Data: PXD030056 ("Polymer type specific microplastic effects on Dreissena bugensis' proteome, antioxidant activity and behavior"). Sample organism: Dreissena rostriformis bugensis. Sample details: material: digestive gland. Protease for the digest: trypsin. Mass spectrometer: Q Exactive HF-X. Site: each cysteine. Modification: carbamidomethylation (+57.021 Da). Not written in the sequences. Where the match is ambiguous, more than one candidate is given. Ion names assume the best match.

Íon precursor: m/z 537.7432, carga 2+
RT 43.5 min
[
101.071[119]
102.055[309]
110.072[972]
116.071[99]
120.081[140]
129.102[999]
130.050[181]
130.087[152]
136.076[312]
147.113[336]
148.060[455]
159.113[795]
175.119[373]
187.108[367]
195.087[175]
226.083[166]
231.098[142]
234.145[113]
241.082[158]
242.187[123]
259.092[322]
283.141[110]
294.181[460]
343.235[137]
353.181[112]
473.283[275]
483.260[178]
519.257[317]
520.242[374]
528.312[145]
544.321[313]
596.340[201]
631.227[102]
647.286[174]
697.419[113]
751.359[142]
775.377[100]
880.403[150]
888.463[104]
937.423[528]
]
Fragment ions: 175.119 y1 +R; 751.359 y6; 880.403 y7 +E; 937.423 y8 +G; 195.087 b2 +HG; 102.055 imm E; 110.072 imm H
Suggested sequence: HGESMMNLR
ID confidence: 99%
Formula: C42H71N15O14S2; Calculated monoisotopic mass: 1073.4746 Da; Precursor mass error: -2.6 ppm; Backbone bonds with an ion: 4 of 8; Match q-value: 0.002; Source protein: 6-phosphofructo-2-kinase domain-containing protein (DPMN_003846, A0A9D4MMB4)
Apparently also in the isolation window: KPEGAITENQANAIR/3 at m/z 537.95, with 473.283 y4; 483.260 b5; 544.321 y5; 596.340 b6